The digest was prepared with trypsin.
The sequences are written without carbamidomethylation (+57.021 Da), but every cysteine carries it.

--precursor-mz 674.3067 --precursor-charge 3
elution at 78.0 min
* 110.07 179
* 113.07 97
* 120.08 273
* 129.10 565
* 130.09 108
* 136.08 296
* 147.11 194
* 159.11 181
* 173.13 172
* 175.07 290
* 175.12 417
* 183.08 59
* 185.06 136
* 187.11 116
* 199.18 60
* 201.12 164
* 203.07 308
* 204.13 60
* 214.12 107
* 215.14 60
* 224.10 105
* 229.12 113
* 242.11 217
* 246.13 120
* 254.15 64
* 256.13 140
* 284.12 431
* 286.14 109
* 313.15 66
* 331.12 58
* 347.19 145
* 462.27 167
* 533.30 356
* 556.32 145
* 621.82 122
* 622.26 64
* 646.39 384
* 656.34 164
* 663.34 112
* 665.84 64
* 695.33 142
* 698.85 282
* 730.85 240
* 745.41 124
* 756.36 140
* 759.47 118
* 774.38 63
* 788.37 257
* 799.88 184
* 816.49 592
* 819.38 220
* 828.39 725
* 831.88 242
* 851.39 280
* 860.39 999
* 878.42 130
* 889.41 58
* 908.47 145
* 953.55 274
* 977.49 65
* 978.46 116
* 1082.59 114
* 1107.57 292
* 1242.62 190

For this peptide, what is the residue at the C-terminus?
Residue: arginine (R).

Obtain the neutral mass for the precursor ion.
2019.898 Da, from (m/z − 1.00728) × 3.

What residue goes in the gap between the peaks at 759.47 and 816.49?
It works out to 57.02, which fits glycine (G) (residue mass 57.02).

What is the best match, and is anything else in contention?
DSVGSDAM(+15.99)CEHGIIASSIR (confidence 0.99)

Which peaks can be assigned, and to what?
860.39	y16^2
828.39	y16-CH4SO^2
816.49	y8
284.12	b3-H2O
175.12	y1
646.39	y6
533.30	y5
203.07	b2
175.07	a2
698.85	y13-CH4SO^2
851.39	y16-H2O^2
953.55	y9
788.37	y14^2
831.88	y15^2
730.85	y13^2
1242.62	y11
799.88	y15-CH4SO^2
159.11	int(SV-CO)
110.07	Imm-H
173.13	int(SI-CO)
462.27	y4
201.12	int(SI)
695.33	y12^2
756.36	y14-CH4SO^2
185.06	b2-H2O
621.82	y11^2
759.47	y7
187.11	int(SV)
1082.59	y10
663.34	y12-CH4SO^2
331.12	int(GSDA)